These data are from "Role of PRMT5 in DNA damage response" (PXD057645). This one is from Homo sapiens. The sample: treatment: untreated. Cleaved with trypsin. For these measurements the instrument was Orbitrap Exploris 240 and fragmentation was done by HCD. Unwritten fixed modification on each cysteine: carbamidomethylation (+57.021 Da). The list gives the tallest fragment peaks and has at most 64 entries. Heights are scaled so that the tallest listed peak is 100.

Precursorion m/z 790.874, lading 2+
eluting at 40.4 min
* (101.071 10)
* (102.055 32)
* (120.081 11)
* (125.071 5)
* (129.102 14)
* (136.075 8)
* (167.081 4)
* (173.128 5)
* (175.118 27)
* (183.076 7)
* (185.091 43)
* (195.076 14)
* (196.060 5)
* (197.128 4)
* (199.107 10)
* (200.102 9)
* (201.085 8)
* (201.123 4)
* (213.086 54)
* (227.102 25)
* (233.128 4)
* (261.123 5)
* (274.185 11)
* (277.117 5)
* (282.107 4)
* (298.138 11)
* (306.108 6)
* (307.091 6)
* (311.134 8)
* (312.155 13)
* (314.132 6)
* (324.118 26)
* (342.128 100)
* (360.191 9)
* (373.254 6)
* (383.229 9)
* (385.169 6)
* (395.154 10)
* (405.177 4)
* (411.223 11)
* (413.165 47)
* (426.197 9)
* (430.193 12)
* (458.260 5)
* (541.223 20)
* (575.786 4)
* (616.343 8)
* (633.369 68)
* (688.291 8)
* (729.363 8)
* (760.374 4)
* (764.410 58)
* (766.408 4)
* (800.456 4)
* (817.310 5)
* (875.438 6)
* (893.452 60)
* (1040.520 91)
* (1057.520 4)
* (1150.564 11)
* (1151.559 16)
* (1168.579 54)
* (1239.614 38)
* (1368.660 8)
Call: DPEAQFEMPYVVR (99%)
Molecular formula: C71H105N17O22S | Cleavages seen: 10 of 12 | Neutral mass: 1579.733 Da | Order taken from the database: D1-P2, P9-Y10
Peak identities:
175.118 y(1)
274.185 y(2)
373.254 y(3)
633.369 y(5)
764.410 y(6)
893.452 y(7)
1040.520 y(8)
1168.579 y(9)
1239.614 y(10)
1368.660 y(11)
213.086 b(2)
342.128 b(3)
413.165 b(4)
541.223 b(5)
688.291 b(6)
616.343 y(5)-NH3
875.438 y(7)-H2O
1150.564 y(9)-H2O
1151.559 y(9)-NH3
575.786 y(9)-H2O 2+
195.076 b(2)-H2O
324.118 b(3)-H2O
395.154 b(4)-H2O
185.091 a(2)
314.132 a(3)
385.169 a(4)
183.076 EA-H2O internal
199.107 PE-CO internal
200.102 AQ internal
201.085 EA internal
227.102 PE internal
233.128 PY-CO internal
261.123 PY internal
277.117 FE internal
298.138 PEA internal
360.191 PYV internal
405.177 QFE internal
426.197 PEAQ internal
101.071 imm. Q
102.055 imm. E
120.081 imm. F
136.075 imm. Y